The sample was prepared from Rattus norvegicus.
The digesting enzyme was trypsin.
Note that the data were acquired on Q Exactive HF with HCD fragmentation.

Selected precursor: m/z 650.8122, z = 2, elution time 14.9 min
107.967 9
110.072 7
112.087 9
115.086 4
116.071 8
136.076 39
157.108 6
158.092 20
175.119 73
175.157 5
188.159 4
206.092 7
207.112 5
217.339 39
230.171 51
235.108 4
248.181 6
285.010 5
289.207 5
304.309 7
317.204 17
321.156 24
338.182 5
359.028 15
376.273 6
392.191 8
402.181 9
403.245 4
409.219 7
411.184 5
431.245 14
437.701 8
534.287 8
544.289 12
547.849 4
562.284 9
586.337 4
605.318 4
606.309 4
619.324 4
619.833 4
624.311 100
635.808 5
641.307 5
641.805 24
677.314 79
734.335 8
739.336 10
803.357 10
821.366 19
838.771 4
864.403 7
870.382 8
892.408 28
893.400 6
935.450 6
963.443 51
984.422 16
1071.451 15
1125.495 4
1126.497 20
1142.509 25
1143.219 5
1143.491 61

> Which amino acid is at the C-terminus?
Arginine, i.e. R.

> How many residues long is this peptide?
The peptide has 10 residues.

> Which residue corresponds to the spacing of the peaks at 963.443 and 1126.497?
The separation is 163.054, consistent with tyrosine (Y) at residue mass 163.063.

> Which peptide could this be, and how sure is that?
[TMT6plex]-SNMDGSAAYR (0.99)

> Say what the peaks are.
y1 175.12; y2 338.18; y3 409.22; y6 624.31; y7 739.34; y8 870.38; y9 984.42; b1 317.20; b2 431.25; b3 562.28; b4 677.31; b5 734.34; b6 821.37; b7 892.41; b8 963.44; b9 1126.50; y1-H2O 157.11; y1-NH3 158.09; y2-NH3 321.16; y3-NH3 392.19; b6-H2O 803.36; a1 289.21; a2 403.25; a3 534.29; a7 864.40; a8 935.45; prec-H2O^2 641.81; AY-CO internal 207.11; AY internal 235.11; R-NH3 immonium 112.09; Y immonium 136.08; tag ion 230.17

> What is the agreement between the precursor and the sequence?
The deviation from the calculated m/z of 650.8113 is +1.4 ppm.

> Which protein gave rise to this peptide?
Sortilin-related receptor (Sorl1, P0DSP1), residues 905 to 914.

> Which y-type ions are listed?
y1, y2, y3, y6, y7, y8 and y9.

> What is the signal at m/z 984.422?
mz=984.422; ion=y9; description=the last 9 residues (NMDGSAAYR), charge 1+